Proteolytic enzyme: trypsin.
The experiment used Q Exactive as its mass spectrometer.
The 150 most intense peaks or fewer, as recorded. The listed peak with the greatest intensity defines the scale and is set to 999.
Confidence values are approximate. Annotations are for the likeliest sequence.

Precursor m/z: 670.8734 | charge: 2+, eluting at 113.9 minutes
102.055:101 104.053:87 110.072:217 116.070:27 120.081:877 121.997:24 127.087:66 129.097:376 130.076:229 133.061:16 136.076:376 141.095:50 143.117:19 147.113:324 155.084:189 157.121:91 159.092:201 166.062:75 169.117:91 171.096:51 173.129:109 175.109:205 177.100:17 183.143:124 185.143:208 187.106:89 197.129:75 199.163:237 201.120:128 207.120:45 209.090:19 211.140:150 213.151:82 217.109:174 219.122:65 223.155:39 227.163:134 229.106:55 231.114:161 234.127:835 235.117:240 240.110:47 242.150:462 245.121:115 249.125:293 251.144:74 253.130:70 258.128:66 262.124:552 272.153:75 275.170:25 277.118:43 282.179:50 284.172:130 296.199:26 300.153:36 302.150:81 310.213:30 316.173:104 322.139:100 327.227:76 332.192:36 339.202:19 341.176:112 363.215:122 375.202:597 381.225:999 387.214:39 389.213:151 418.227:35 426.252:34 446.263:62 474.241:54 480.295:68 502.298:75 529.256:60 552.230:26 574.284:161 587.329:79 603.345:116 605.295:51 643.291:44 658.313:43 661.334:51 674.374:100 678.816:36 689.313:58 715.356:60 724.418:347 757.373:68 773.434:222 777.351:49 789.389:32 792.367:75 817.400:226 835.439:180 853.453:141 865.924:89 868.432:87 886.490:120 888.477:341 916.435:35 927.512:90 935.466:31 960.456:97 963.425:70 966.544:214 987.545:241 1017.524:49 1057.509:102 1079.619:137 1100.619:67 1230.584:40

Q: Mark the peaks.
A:
102.055 Imm-E
110.072 Imm-H
120.081 Imm-F
147.113 y1+
234.127 a2+
262.124 b2+
284.172 y2+
363.215 y3-H2O+
375.202 b3+
381.225 y3+
418.227 y7-H2O++
480.295 y4+
724.418 y6+
835.439 y7-H2O+
853.453 y7+
966.544 y8+
1079.619 y9+

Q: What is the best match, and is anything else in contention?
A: NFLIEPFVPHK [99%]

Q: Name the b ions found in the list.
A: b2 and b3.